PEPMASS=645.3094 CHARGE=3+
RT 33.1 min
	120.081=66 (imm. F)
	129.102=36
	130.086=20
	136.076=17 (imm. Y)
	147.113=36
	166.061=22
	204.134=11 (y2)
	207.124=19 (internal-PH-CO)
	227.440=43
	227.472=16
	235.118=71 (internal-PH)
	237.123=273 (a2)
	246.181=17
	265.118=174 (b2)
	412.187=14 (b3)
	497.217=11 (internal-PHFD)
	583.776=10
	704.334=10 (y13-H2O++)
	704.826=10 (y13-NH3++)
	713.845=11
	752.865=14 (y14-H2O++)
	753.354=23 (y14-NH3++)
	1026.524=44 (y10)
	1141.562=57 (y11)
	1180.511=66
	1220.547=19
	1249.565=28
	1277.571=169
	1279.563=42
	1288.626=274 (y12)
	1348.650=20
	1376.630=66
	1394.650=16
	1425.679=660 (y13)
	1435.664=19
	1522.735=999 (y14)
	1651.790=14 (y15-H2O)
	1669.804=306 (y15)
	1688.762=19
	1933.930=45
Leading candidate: TYFPHFDVSH(cam)GSAQVKG
Assignment confidence: 35%
Observed mass: 1932.906 Da

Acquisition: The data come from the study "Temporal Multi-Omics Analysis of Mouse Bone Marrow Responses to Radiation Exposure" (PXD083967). Species: Mus musculus. Mouse bone marrow was collected at 1, 6 and 24 hours after whole-body X-ray irradiation and compared with non-irradiated mice. The study integrates proteomics, metabolomics and transcriptomics to follow the time-dependent radiation response. Sample details: strain: C57BL/6; material: bone marrow; method: proteomics LC-MS/MS, Orbitrap Exploris 240. Digestion enzyme: trypsin.